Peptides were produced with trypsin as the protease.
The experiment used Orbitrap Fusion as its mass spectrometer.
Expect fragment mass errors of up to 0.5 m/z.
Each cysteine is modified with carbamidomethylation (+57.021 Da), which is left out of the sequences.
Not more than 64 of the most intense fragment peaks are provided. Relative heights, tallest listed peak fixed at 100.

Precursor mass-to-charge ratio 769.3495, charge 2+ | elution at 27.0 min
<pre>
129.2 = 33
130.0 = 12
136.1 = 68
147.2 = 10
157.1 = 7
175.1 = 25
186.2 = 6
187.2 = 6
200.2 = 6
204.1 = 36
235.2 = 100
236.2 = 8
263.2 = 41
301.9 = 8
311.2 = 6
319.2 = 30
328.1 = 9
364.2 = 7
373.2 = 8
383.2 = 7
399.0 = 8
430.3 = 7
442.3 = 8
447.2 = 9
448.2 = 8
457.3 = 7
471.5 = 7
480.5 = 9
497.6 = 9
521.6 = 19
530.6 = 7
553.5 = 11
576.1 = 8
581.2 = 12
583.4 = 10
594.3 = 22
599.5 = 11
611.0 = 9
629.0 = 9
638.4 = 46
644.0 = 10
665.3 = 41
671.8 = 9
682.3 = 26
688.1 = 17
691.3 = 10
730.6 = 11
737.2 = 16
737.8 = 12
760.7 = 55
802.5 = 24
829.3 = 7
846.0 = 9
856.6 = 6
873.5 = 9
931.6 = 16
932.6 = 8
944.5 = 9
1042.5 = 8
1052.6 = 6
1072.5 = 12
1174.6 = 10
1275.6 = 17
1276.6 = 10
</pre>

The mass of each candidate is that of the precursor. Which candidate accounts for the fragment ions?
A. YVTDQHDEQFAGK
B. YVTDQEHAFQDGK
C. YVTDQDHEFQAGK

B, YVTDQEHAFQDGK.

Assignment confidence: high, 99%
Labelled peaks: y1-H2O (129.2) | y1 (147.2) | y2-H2O (186.2) | y2 (204.1) | a2 (235.2) | b2 (263.2) | y3 (319.2) | b3 (364.2) | y4-NH3 (430.3) | y4 (447.2) | y8-H2O^2 (457.3) | y9^2 (530.6) | y5 (594.3) | y11^2 (638.4) | y6 (665.3) | y12^2 (688.1) | p-H2O^2 (760.7) | y7 (802.5) | b7 (873.5) | y8 (931.6) | y8 13C (932.6) | b8 (944.5) | y9-NH3 (1042.5) | y10 (1174.6) | y11 (1275.6) | y11 13C (1276.6)